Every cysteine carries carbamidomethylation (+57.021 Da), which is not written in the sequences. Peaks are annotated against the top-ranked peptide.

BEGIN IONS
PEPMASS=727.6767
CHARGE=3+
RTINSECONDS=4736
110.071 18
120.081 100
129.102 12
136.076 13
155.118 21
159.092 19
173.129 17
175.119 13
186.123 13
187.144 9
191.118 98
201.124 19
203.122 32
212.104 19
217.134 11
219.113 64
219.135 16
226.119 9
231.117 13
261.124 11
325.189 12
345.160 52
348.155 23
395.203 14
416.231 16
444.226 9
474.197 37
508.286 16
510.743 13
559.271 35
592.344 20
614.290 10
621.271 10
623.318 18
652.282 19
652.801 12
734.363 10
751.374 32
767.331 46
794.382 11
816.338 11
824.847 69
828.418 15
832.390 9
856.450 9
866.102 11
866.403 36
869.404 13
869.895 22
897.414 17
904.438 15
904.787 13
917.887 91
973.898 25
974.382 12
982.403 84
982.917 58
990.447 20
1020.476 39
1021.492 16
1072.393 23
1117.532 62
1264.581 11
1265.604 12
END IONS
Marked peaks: 794.382 [y6+], 1020.476 [y8+], 510.743 [y8++], 1117.532 [y9+], 559.271 [y9++], 1264.581 [y10+], 869.404 [y14++], 231.117 [b2+], 345.160 [b3+], 444.226 [b4+], 129.102 [y1-H2O+], 201.124 [y2-NH3+], 203.122 [a2+], 416.231 [a4+], 474.197 [int(PNFD)], 621.271 [int(PNFDF)], 110.071 [immonium H], 120.081 [immonium F], 136.076 [immonium Y]
Interpretation: VMNVPNFDFPPEFYEHAK
Estimated confidence: fairly high, 90%
Formula: C103H141N23O28S
Monoisotopic mass: 2180.0037 Da
Precursor error: +2.1 ppm
Cleavages seen: 7 of 17
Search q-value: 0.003
Organism: Mus musculus
Cleavage: one end was not made by the enzyme

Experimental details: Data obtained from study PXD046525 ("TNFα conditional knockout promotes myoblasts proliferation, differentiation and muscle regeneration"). The sample analysed here came from Mus musculus. Experimental condition: material: primary myoblasts; genotype: floxed control (Tnf flox); time: 2 days differentiation; extract: nuclear protein fraction. Digestion was done with trypsin. For these measurements the instrument was Orbitrap Exploris 480 and fragmentation was done by HCD.